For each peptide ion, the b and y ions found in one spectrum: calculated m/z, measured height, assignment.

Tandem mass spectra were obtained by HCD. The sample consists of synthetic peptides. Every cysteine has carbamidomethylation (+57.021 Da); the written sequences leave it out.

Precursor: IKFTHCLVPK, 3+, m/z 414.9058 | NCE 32
147.113 = 25 = y1
242.186 = 2 = b2
244.166 = 100 = y2
308.678 = 1 = y5++
314.184 = 1 = b5++
343.234 = 7 = y3
377.207 = 14 = y6++
389.255 = 1 = b3
394.200 = 8 = b6++
427.731 = 7 = y7++
450.742 = 3 = b7++
456.318 = 2 = y4
490.302 = 6 = b4
500.276 = 2 = b8++
501.266 = 9 = y8++
565.313 = 6 = y9++
616.349 = 7 = y5
627.361 = 1 = b5
753.408 = 6 = y6
787.392 = 6 = b6
854.455 = 4 = y7
900.476 = 1 = b7
999.544 = 1 = b8
1001.524 = 2 = y8

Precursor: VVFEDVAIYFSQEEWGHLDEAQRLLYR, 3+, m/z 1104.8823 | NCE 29
175.119 = 4 = y1
199.144 = 24 = b2
338.182 = 1 = y2
346.213 = 7 = b3
475.255 = 3 = b4
524.799 = 3 = y8++
564.350 = 1 = y4
582.312 = 2 = y9++
590.282 = 20 = b5
638.854 = 2 = y10++
689.350 = 10 = b6
707.383 = 1 = y11++
735.894 = 5 = y12++
760.388 = 13 = b7
828.934 = 8 = y13++
873.472 = 5 = b8
893.455 = 6 = y14++
919.547 = 1 = y7
957.977 = 7 = y15++
1022.006 = 7 = y16++
1036.535 = 1 = b9
1048.590 = 9 = y8
1065.522 = 28 = y17++
1139.056 = 41 = y18++
1183.603 = 1 = b10
1220.588 = 100 = y19++
1277.130 = 55 = y20++
1312.648 = 75 = y21++
1362.182 = 19 = y22++
1419.696 = 22 = y23++
1484.217 = 19 = y24++
1557.751 = 34 = y25++
1607.286 = 1 = y26++

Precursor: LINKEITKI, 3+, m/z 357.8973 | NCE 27
132.102 = 27 = y1
227.175 = 13 = b2
260.197 = 39 = y2
299.682 = 2 = b5++
341.218 = 3 = b3
356.224 = 7 = b6++
361.245 = 41 = y3
366.237 = 21 = y6++
423.258 = 100 = y7++
469.313 = 2 = b4
470.795 = 9 = b8++
474.329 = 28 = y4
479.800 = 64 = y8++
598.356 = 17 = b5
603.371 = 50 = y5
731.466 = 37 = y6
845.509 = 40 = y7

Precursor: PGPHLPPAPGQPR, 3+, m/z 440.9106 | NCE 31
155.081 = 8 = b2
175.119 = 8 = y1
251.642 = 8 = b5++
272.172 = 10 = y2
277.656 = 56 = y5++
300.169 = 66 = b6++
348.695 = 16 = b7++
384.214 = 4 = b8++
389.193 = 17 = b4
400.230 = 5 = y3
410.227 = 20 = y8++
432.740 = 4 = b9++
457.252 = 31 = y4
502.277 = 42 = b5
525.280 = 7 = b11++
554.305 = 100 = y5
599.330 = 16 = b6
625.342 = 14 = y6
722.394 = 24 = y7
767.420 = 19 = b8
819.447 = 4 = y8